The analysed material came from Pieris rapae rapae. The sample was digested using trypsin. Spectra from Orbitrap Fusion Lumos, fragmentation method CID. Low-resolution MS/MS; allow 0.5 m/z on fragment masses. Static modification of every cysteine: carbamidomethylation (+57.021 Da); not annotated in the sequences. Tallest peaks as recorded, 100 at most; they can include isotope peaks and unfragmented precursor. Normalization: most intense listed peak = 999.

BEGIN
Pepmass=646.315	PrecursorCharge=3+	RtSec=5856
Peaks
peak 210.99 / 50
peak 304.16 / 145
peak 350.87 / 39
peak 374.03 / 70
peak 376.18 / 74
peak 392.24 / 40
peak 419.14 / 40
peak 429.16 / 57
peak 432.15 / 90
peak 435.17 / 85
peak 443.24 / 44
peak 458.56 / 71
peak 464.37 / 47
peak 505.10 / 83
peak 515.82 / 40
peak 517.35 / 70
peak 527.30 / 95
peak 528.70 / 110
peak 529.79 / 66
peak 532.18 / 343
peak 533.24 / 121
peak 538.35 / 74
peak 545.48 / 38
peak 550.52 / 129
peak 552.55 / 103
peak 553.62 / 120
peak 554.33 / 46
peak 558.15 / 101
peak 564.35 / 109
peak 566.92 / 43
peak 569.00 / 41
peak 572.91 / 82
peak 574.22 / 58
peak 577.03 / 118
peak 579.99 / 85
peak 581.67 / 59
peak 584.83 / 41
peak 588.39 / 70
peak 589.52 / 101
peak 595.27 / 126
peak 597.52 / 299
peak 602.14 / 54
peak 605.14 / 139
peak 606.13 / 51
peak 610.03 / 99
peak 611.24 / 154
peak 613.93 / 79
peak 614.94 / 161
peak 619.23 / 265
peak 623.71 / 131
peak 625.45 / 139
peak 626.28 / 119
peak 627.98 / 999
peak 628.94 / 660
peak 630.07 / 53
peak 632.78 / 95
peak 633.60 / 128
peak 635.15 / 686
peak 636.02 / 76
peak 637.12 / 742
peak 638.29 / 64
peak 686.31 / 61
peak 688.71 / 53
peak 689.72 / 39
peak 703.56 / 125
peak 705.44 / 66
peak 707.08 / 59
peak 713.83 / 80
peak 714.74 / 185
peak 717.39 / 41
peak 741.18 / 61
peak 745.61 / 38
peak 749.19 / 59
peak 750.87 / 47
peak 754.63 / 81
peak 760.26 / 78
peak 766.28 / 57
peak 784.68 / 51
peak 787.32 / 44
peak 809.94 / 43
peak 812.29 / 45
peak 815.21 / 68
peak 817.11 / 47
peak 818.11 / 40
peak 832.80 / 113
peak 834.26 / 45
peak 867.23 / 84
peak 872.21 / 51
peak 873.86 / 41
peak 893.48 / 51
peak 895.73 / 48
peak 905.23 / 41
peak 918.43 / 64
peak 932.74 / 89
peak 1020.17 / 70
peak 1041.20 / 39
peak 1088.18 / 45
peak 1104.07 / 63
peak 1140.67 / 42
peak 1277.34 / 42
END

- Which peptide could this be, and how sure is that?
  - KQWFDQWSWLLDER (very likely)

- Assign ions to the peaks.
  304.16 -> y2 | 419.14 -> y3 | 443.24 -> b3 | 532.18 -> y4 | 533.24 -> y4+i | 553.62 -> b8(2+) | 703.56 -> b10(2+) | 705.44 -> b5 | 918.43 -> y7

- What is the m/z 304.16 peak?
  m/z 304.16, ion y2, the last 2 residues (ER), charge 1+.

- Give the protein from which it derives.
  Uncharacterized protein (PIBRA_LOCUS14320, A0A9P0U1D9, Pieris brassicae), residues 31 to 44; the same sequence is also encoded elsewhere (other genes: 1).

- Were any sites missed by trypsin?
  1 missed: after K1.